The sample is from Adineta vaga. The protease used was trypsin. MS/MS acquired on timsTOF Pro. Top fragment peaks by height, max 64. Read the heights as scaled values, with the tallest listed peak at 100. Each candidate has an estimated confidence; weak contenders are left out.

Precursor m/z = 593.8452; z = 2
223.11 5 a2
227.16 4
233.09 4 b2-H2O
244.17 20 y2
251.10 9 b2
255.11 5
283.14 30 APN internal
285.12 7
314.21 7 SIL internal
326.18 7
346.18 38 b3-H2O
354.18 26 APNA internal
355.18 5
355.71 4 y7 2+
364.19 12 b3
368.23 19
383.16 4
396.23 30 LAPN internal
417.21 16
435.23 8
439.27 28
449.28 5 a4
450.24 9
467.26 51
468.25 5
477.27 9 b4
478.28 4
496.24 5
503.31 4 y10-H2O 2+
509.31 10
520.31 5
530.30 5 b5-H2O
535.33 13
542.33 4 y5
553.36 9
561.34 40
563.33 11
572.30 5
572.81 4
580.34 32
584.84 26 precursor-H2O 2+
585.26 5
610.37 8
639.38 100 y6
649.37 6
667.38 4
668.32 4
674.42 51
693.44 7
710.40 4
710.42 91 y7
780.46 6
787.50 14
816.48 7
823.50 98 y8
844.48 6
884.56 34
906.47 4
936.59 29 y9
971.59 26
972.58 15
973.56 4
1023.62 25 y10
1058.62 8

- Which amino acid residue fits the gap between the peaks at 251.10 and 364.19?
  The gap equals 113.09 and corresponds to leucine or isoleucine (L/I), which has a residue mass of 113.08.

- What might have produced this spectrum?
  YSILAPNAIPK (99%)

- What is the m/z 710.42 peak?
  m/z 710.42 is identified as y7, representing the last 7 residues (APNAIPK), charge 1+.

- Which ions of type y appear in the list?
  y2, y5, y6, y7, y8, y9 and y10.

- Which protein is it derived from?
  Myosin heavy chain (EDS130_LOCUS17796, A0A814KYG7, Adineta ricciae), residues 729 to 739; it is shared, with other genes numbering 27.